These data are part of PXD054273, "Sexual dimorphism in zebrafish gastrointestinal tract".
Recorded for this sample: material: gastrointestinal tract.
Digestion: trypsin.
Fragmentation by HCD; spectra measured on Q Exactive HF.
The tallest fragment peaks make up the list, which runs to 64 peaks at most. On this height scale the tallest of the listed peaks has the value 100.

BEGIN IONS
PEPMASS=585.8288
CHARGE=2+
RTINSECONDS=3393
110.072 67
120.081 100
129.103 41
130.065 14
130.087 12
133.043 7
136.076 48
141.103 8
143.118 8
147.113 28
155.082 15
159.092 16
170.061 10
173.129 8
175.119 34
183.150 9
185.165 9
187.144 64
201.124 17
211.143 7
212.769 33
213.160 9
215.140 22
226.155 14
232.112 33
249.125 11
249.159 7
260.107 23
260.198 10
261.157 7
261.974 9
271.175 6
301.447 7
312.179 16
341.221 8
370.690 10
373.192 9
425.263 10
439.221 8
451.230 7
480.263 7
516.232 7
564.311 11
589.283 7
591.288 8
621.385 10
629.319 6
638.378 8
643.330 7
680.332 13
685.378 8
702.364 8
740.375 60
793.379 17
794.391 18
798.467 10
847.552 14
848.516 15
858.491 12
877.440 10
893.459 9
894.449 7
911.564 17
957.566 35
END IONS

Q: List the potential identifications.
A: C[+57.0215]VLIM[+15.9949]LLHR (almost certain, 99%)

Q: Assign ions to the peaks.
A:
m/z 110.072: imm. H
m/z 133.043: a1
m/z 175.119: y1
m/z 232.112: a2
m/z 260.107: b2
m/z 312.179: y2
m/z 373.192: b3
m/z 425.263: y3
m/z 621.385: y5-CH4SO
m/z 685.378: y5
m/z 798.467: y6
m/z 847.552: y7-CH4SO

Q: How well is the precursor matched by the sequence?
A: Since the calculated m/z is 585.8279, the error works out to +1.5 ppm.

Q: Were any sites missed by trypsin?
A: No missed sites.

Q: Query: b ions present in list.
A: b2 and b3.